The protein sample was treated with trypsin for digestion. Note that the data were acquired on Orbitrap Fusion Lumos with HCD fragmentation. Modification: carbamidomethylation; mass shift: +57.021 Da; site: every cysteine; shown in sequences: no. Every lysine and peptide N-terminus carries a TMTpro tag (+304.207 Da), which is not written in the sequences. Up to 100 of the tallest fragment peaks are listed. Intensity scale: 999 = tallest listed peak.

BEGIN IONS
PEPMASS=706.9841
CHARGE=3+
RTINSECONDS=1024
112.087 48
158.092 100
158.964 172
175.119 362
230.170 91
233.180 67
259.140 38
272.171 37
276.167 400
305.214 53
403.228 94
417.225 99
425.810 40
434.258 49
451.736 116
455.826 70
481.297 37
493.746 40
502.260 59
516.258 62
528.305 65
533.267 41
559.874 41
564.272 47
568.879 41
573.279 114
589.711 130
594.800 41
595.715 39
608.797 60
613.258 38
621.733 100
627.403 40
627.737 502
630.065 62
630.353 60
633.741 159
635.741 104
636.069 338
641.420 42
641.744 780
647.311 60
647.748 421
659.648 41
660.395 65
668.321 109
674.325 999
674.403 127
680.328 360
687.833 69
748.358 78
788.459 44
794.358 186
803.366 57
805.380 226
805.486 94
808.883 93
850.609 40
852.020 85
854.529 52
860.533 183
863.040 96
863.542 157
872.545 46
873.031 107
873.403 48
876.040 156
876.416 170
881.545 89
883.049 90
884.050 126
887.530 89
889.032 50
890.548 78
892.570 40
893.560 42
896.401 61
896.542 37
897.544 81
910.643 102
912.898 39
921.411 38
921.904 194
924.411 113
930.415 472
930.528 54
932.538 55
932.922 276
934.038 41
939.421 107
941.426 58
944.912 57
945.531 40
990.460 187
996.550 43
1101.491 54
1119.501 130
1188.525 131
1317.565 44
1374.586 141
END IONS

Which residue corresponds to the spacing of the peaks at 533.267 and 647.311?
The gap amounts to 114.044; the matching residue is asparagine (N) at residue mass 114.043.

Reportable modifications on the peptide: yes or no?
Yes - phosphorylation on S6.

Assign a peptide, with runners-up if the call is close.
EGRGES[+79.9663]ENAGTNQETR
Confidence: 0.99

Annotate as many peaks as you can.
prec-H3PO4+++ 674.325; y2+ 276.167; y1+ 175.119; y7+ 805.380; y9+ 990.460; y15-H3PO4++ 794.358; y8+ 876.416; y13-H3PO4+ 1374.586; y11-H3PO4+ 1188.525; y10+ 1119.501; b6-H3PO4++ 451.736; b8-H3PO4++ 573.279; y1-NH3+ 158.092; b5++ 417.225; b13-H3PO4++ 808.883; y6+ 748.358; b11-H3PO4++ 687.833; b7-H3PO4++ 516.258; b3-NH3+ 630.353; y5+ 647.311; b9-H3PO4++ 608.797; y10-H2O+ 1101.491; whole tag 305.214; b1+ 434.258; imm(R-NH3) 112.087; b14-H3PO4++ 873.403; y12-H3PO4+ 1317.565; y4+ 533.267; y2-NH3+ 259.140; b8-H2O++ 613.258